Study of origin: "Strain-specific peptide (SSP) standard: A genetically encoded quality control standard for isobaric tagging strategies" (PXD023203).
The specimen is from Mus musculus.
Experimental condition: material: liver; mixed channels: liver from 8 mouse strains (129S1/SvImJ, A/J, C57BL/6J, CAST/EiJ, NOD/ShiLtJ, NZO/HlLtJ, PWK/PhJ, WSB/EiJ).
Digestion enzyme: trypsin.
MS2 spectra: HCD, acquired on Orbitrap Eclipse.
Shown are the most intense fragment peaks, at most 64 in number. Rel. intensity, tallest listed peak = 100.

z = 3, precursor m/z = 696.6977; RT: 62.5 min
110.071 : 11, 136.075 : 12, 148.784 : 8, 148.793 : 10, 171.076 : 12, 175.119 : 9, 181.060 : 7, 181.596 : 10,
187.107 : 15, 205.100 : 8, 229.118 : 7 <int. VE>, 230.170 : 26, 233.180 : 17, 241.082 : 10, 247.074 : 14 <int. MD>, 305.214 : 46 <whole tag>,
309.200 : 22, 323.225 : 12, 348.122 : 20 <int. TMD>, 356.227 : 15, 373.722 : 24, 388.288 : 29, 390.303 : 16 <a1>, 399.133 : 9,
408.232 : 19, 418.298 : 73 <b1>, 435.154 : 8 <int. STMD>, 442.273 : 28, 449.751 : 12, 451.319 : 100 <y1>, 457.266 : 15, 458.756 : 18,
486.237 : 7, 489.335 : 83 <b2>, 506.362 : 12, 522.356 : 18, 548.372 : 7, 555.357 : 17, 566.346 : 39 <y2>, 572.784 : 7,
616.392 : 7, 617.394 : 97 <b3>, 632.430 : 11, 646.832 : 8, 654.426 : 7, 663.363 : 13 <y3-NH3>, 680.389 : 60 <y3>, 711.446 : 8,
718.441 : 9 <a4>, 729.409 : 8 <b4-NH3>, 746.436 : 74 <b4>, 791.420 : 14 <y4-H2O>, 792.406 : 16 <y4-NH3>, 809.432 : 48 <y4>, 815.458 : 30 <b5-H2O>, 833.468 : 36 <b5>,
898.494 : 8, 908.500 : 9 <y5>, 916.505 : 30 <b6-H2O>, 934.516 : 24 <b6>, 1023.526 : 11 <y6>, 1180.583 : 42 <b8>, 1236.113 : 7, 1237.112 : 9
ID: (tmtpro)-LAQESTMDVENDK(tmtpro)
Reliability: 99%
PTMs: a TMTpro tag on the N-terminus and a TMTpro tag on K13 | Elemental formula: C75[13C]14H148N18[15N]4O32S | Monoisotopic mass: 2087.0702 Da | Precursor error: +0.5 ppm | Share of listed intensity explained: 66% | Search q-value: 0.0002 | Protein: Myosin-1 (Myh1, Q5SX40) | Taxon: Mus musculus